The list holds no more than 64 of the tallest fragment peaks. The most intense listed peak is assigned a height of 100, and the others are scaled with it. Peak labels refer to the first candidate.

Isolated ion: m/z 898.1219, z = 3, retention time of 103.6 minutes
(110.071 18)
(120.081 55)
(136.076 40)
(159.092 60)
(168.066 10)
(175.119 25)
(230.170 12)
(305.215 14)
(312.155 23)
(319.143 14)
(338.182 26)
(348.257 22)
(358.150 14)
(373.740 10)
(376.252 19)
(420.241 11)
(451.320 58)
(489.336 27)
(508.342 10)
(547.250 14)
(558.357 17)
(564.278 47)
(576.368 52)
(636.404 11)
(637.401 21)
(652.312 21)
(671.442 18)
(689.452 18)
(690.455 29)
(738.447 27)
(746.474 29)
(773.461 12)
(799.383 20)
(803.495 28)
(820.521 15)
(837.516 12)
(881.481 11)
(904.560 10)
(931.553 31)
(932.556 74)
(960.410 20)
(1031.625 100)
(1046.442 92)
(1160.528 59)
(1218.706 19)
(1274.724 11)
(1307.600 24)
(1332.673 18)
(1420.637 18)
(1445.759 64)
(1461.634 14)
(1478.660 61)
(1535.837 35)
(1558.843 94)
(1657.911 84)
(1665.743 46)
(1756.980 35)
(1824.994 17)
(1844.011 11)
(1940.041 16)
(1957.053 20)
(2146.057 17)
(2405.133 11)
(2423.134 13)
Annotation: 120.08 -> F immonium | 136.08 -> Y immonium | 159.09 -> W immonium | 175.12 -> y1 | 305.22 -> whole tag | 338.18 -> y2 | 348.26 -> a1 | 358.15 -> int. WGN | 376.25 -> b1 | 489.34 -> b2 | 547.25 -> y4-NH3 | 558.36 -> b3-H2O | 564.28 -> y4 | 576.37 -> b3 | 671.44 -> b4-H2O | 689.45 -> b4 | 746.47 -> b5 | 803.50 -> b6 | 931.55 -> b7
Best candidate: [TMTpro]-ALSLGGQVWGNFLSC[Carbamidomethyl]FSPEYR (very strong)
Modifications: a TMTpro tag on the N-terminus and carbamidomethylation on C15
Elemental formula: C117[13C]7H183N29[15N]2O34S
Matched intensity: 30%
Cleavages seen: 10 of 20
Residues the ladder does not order: V8-S17, P18-E19

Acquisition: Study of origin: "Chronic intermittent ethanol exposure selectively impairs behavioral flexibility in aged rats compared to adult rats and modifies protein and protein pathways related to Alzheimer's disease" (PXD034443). The sample was obtained from Rattus norvegicus. The sample: material: hippocampus; time: young adult (8 weeks old at start); tmt mix: ethanol gavage and water gavage rats; fraction: 24. Digest: trypsin. MS used: Q Exactive HF.